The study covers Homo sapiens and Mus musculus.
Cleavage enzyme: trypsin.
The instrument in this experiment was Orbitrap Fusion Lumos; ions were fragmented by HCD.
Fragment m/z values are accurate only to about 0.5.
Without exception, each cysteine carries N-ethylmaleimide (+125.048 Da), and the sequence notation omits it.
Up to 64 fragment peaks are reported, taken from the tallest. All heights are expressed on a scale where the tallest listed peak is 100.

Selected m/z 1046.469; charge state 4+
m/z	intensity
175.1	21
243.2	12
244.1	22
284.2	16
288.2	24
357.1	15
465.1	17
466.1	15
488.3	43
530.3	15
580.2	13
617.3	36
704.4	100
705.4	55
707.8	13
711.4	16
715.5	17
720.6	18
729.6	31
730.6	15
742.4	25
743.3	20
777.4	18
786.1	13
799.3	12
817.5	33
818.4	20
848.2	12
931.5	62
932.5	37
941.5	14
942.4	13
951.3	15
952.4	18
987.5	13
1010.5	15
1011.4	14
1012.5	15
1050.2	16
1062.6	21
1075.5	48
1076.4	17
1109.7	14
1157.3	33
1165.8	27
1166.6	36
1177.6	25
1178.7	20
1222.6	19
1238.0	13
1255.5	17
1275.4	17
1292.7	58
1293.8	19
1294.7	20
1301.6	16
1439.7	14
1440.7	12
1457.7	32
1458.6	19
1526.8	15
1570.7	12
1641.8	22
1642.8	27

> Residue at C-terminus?
It is arginine (R).

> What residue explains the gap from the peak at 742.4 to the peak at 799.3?
Measured gap 56.9 versus residue mass 57.0: a match to glycine (G).

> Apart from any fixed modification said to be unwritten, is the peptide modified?
Yes (oxidation on M9).

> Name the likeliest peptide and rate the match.
SRDNGPDGM(+15.99)EPEGVIESNWNEIVDSFDDMNLSESLLR
Probability: 0.99
Close rivals: none close

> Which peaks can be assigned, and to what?
175.1 -> y1+; 288.2 -> y2+; 488.3 -> y4+; 617.3 -> y5+; 704.4 -> y6+; 817.5 -> y7+; 931.5 -> y8+; 1062.6 -> y9+; 1177.6 -> y10+; 1292.7 -> y11+; 1439.7 -> y12+; 1526.8 -> y13+; 1641.8 -> y14+; 244.1 -> b2+; 530.3 -> b5+; 742.4 -> b7+; 799.3 -> b8+; 1075.5 -> b10+; 1301.6 -> b12+; 1457.7 -> b14+; 729.6 -> b14++; 1570.7 -> b15+; 786.1 -> b15++; 951.3 -> b18++; 1165.8 -> b21++; 705.4 -> y6+ iso1; 818.4 -> y7+ iso1; 932.5 -> y8+ iso1; 1076.4 -> b10+ iso1; 1178.7 -> y10+ iso1; 1293.8 -> y11+ iso1; 1440.7 -> y12+ iso1; 1458.6 -> b14+ iso1; 1642.8 -> y14+ iso1

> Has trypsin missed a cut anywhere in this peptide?
1: after R2.

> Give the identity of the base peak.
The peak at m/z 704.4 belongs to y6+, i.e. the last 6 residues (SESLLR), charge 1+.

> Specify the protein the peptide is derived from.
Eukaryotic initiation factor 4A-I (EIF4A1, P60842, Homo sapiens), residues 9 to 45 (not unique: other genes encoding it, 1).